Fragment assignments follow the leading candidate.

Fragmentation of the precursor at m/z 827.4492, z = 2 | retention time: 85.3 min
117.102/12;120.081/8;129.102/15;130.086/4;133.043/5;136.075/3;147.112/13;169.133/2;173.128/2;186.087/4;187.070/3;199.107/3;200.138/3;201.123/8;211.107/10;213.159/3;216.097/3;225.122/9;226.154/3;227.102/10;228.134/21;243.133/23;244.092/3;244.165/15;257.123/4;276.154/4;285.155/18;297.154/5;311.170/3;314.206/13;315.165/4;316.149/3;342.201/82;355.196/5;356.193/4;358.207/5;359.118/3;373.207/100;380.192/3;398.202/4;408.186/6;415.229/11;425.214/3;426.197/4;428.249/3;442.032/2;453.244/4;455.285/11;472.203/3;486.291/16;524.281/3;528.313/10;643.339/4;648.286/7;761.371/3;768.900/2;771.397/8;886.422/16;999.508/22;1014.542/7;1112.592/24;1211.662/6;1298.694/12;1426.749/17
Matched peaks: 342.201 is int(LLD), 1112.592 is y10, 999.508 is y9, 228.134 is b2, 285.155 is b3, 1426.749 is y14, 886.422 is y8, 244.165 is y2, 129.102 is y1-H2O, 147.112 is y1, 1298.694 is y12, 415.229 is y4, 528.313 is y5, 211.107 is b2-NH3, 771.397 is y7, 1211.662 is y11, 358.207 is y3, 398.202 is y4-NH3, 356.193 is b4, 643.339 is y6, 257.123 is int(QGA), 426.197 is b5-NH3, 130.086 is y1-NH3, 315.165 is int(GASV), 226.154 is y2-H2O, 472.203 is int(LDQD), 524.281 is b6-H2O, 216.097 is int(GAS), 425.214 is b5-H2O, 200.138 is a2, 359.118 is int(DQD), 768.900 is y15-H2O²⁺
Leading candidate: VQGASVLLDQDIGNPK (0.90)
Chemical formula: C71H120N20O25
Monoisotopic mass: 1652.8733 Da
Mass error: +6.3 ppm
Share of listed intensity explained: 55%
Bonds covered: 14 of 15
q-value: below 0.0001
From protein: F-box protein 22 (FBXO22, A0A671WF76)
Residues: 275-290
Observed mass: 1652.884 Da

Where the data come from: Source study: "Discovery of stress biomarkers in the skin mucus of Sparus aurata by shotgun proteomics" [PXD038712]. Source species: Sparus aurata. Sample details: material: skin mucus; treatment: hypoxia. Digest: trypsin. The mass spectrometer used for acquisition was Q Exactive.